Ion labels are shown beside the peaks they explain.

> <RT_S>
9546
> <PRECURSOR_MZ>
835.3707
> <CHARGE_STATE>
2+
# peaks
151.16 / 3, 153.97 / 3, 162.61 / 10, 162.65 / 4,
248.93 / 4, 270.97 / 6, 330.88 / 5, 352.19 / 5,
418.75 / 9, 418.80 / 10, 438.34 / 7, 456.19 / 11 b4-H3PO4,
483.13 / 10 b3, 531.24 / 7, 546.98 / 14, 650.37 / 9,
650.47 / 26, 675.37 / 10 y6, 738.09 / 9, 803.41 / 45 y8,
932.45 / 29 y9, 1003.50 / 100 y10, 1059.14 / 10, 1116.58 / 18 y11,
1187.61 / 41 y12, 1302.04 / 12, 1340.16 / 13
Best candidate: S(ph)WEALAEGAGLWGSR
ID confidence: high
Other possibilities: none in contention
Formula: C71H105N20O25P
Precursor error: -1.7 ppm
Bond coverage: 6 of 14
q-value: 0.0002

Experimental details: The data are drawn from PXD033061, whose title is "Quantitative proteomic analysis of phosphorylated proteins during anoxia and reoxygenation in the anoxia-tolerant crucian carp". Taxon: Carassius carassius. Sample conditions: material: brain; extract: phosphopeptides (TiO2 enrichment). The digest was prepared with trypsin. What were the spectra measured on? Q Exactive.